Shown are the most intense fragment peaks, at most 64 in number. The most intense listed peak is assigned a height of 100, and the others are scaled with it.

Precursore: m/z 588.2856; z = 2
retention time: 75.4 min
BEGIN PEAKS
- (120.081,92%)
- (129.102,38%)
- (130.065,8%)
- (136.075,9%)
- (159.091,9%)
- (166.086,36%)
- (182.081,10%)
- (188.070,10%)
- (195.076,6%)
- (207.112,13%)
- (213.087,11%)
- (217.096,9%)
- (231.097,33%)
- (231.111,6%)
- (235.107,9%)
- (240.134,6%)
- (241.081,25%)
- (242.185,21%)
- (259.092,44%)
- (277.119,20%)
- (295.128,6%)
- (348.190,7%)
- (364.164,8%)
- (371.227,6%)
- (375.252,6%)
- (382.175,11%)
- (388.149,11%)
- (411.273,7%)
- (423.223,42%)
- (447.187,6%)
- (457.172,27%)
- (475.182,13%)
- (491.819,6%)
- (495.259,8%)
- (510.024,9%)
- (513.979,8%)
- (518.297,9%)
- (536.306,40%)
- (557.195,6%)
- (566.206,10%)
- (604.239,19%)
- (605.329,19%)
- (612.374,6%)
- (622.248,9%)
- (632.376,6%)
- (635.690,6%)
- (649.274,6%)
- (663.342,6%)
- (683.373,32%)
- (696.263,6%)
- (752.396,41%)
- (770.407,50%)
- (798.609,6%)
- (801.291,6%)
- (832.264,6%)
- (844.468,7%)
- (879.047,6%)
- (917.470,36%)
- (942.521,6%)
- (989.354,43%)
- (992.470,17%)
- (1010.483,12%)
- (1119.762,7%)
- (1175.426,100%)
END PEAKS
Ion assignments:
166.086	y1+ +F
295.128	y2+ +E
423.223	y3+ +K
536.306	y4+ +L
683.373	y5+ +F
770.407	y6+ +S
917.470	y7+ +F
259.092	b2+ +EE
1010.483	b8+
277.119	y2-H2O+
518.297	y4-H2O+
752.396	y6-H2O+
241.081	b2-H2O+
388.149	b3-H2O+
475.182	b4-H2O+
622.248	b5-H2O+
992.470	b8-H2O+
231.097	a2+
207.112	internal FS-CO
217.096	internal FS-H2O
235.107	internal FS
242.185	internal LK
348.190	internal SFL
364.164	internal FSF-H2O
371.227	internal LKE
382.175	internal FSF
495.259	internal FSFL
120.081	Imm-F
Ranked matches:
- EEFSFLKEF (confidence 99%)
Modifications: none; Chemical formula: C57H78N10O17; Precursor error: +1.7 ppm; Intensity explained: 59%; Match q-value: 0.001; Observed mass: 1174.557 Da; Stretches of unproven order: none

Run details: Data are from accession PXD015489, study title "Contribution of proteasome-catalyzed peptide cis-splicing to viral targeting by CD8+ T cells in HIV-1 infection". The sample was sourced from Homo sapiens. Recorded for this sample: strain: C8166; material: T cell line cells; treatment: HIV-1 IIIB infection; extract: HLA class I-bound peptides (W6/32 immunoprecipitation). Was there a digestion step? No, the peptides were measured without protease treatment. Instrument for these spectra: Orbitrap Fusion Lumos.